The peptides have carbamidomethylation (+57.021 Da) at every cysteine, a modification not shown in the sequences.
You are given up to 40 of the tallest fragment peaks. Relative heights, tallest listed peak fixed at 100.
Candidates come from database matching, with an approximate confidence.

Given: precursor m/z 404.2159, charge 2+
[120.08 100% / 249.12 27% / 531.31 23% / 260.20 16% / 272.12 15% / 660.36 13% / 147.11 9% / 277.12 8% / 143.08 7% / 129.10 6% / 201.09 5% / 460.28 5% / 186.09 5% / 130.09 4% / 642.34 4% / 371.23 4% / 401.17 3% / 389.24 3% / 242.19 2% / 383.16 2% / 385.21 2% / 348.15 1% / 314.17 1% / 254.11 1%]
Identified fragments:
147.11  y1 +K
260.20  y2 +L
389.24  y3 +E
460.28  y4 +A
531.31  y5 +A
660.36  y6 +E
277.12  b2 +FE
348.15  b3 +A
129.10  y1-H2O
130.09  y1-NH3
242.19  y2-H2O
371.23  y3-H2O
642.34  y6-H2O
249.12  a2
143.08  int. AA
201.09  int. EA
254.11  int. EAA-H2O
272.12  int. EAA
314.17  int. AEL
385.21  int. AAEL
401.17  int. EAAE
120.08  immonium F
Peptide call: FEAAELK
Match confidence: very high, 99%
Chemical formula: C37H58N8O12
Calculated monoisotopic mass: 806.4174 Da
Precursor error: -0.2 ppm
Matched intensity: 97%
Cleavages seen: 6 of 6
Neutral mass: 806.417 Da
Peptide ends: one end was not made by the enzyme

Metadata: Sample details: organism: Metallosphaera javensis; material: whole cells; treatment: none (host monoculture). Digestion enzyme: trypsin. Fragment spectra were generated by HCD and measured on Orbitrap Exploris 480.